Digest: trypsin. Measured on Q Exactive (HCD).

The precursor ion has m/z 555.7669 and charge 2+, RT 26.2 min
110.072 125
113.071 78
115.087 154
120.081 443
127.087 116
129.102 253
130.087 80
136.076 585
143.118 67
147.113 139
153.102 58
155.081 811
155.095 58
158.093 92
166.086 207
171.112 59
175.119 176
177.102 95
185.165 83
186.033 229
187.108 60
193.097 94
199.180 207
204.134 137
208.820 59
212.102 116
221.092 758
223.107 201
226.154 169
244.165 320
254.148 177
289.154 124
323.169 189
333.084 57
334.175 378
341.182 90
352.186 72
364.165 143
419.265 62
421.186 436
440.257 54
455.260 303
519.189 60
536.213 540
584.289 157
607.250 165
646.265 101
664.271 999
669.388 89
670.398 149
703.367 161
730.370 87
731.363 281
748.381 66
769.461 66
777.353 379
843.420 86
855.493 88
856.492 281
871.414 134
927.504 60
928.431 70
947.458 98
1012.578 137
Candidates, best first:
1. YGLIGAN(deam)GC(cam)GK (firm)
Modified residues: deamidation on N7 and carbamidomethylation on C9
Elemental formula: C47H75N13O16S
Error: +1.5 ppm
Intensity explained: 44%
Cleavages seen: 10 of 10
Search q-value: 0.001
Order not shown by the fragments: none
Ion assignments: 129.10 y1-H2O | 130.09 y1-NH3 | 136.08 imm. Y | 143.12 int(GL-CO) | 147.11 y1 | 171.11 int(GL) | 187.11 y2-NH3 | 193.10 a2 | 204.13 y2 | 221.09 b2 | 333.08 int(N(deam)GC(cam)) | 334.18 b3 | 364.17 y3 | 421.19 y4 | 519.19 y5-NH3 | 536.21 y5 | 607.25 y6 | 664.27 y7 | 777.35 y8 | 947.46 y10